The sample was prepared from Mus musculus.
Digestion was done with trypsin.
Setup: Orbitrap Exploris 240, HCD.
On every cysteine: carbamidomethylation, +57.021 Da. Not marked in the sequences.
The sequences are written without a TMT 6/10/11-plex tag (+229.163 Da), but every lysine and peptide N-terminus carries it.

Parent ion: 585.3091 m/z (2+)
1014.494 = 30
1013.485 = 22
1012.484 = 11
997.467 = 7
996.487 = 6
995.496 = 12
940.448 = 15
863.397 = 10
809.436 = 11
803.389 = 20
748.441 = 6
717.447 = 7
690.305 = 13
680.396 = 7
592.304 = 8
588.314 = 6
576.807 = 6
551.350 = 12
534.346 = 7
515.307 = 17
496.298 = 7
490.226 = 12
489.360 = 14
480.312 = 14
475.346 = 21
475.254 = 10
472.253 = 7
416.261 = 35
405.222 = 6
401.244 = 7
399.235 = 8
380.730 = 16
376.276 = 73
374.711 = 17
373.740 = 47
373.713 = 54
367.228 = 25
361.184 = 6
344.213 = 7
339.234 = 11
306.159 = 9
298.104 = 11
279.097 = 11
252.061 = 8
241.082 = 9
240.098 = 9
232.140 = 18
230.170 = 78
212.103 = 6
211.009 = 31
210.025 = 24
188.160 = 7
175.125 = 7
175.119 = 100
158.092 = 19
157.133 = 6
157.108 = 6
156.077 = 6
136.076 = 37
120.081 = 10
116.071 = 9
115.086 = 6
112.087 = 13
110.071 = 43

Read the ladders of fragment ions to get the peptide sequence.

The neutral mass of the precursor (m/z 585.3091, 2+) is 1168.604 Da.

For the y series, read from the C-terminus and start from water plus a proton (19.018):
y1 175.119: +156.101 = R
y? 361.184: +186.065 = a gap that fits W, or A + D, or E + G (order open)
y? 490.226: +129.042 = E
y? 690.305: +200.079 = a gap that fits A + E (order open)
y? 803.389: +113.084 = L/I
From the last y ion up to MH+: 366.22 = H with the terminal +229.16

b series (read from the N-terminus; start 1.007, a proton):
b1 367.228: +366.221 = H with the terminal +229.16
b2 480.312: +113.084 = L/I
b3 551.350: +71.038 = A
b4 680.396: +129.046 = E
b5 809.436: +129.040 = E
b? 995.496: +186.060 = a gap that fits W, or A + D, or E + G (order open)
Subtracting water and the last b ion from MH+: 156.10 = R

These steps get as far as HLAEE[186.060 Da]R, leaving the gaps open. L stands for leucine or isoleucine, which have the same mass.

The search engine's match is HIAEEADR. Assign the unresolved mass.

AD accounts for the 186.060 gap (calc. 186.064).
The peptide's calculated mass is 1168.604 Da.

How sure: 99%
Peaks accounted for: 175.119 = y1 | 361.184 = y3 | 490.226 = y4 | 690.305 = y6 | 803.389 = y7 | 367.228 = b1 | 480.312 = b2 | 551.350 = b3 | 680.396 = b4 | 809.436 = b5 | 405.222 = b5(2+) | 995.496 = b7 | 157.108 = y1-18 | 158.092 = y1-17 | 339.234 = a1 | 110.071 = Imm-H | 112.087 = Imm-R-17 | 230.170 = tag ion